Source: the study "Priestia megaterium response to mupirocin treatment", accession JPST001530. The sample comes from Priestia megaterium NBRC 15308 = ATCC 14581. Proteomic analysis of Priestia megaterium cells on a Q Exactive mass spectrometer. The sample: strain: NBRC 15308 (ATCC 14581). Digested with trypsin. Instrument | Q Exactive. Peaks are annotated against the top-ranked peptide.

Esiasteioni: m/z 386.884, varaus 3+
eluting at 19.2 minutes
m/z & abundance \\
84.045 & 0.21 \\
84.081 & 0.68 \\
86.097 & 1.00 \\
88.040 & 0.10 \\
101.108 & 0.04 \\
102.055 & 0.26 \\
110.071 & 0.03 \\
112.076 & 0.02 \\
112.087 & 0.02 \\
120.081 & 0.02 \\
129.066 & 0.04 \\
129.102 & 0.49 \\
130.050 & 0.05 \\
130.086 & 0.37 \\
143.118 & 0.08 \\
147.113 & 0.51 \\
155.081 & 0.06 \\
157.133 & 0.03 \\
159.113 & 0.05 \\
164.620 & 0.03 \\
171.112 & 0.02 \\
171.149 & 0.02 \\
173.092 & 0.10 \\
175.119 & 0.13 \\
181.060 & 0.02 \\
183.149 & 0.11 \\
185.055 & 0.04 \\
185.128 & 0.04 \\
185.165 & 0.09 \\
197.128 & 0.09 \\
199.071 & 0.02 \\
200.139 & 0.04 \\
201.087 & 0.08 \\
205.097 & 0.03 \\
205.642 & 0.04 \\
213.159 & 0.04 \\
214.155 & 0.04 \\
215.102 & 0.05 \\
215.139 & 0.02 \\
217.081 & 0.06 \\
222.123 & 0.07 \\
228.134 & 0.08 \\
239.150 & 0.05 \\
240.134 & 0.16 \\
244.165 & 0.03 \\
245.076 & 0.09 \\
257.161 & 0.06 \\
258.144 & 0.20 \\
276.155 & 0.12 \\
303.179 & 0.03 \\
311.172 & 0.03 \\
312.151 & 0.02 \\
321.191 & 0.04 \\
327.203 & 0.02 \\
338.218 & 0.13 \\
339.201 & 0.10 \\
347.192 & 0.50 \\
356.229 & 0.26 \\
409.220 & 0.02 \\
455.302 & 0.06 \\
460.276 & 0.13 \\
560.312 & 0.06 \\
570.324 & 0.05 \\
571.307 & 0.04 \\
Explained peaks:
  147.11 y1 +K
  276.16 y2 +E
  347.19 y3 +A
  460.28 y4 +I
  257.16 b2 +KQ
  356.23 b3 +V
  570.32 b5 +VD
  129.10 y1-H2O
  130.09 y1-NH3
  258.14 y2-H2O
  571.31 y5-H2O
  239.15 b2-H2O
  240.13 b2-NH3
  120.08 b2-H2O++
  338.22 b3-H2O
  339.20 b3-NH3
  101.11 a1
  157.13 int IA-CO
  173.09 int AE-CO
  185.13 int IA
  200.14 int QV-CO
  201.09 int AE
  215.10 int VD
  217.08 int DE-CO
  228.13 int QV
  245.08 int DE
  327.20 int QVV
  84.05 immonium E-H2O
  84.08 immonium K-NH3
  86.10 immonium L/I
  88.04 immonium D
  102.06 immonium E
Candidates, best first:
1) KQVVDEIAEK (confident)
Modified residues: none; Elemental formula: C50H87N13O18; Intensity explained: 81%; From protein: Large ribosomal subunit protein uL10 (rplJ, A0A0B6ANX8); Species: Priestia megaterium; Precursor neutral mass: 1157.630 Da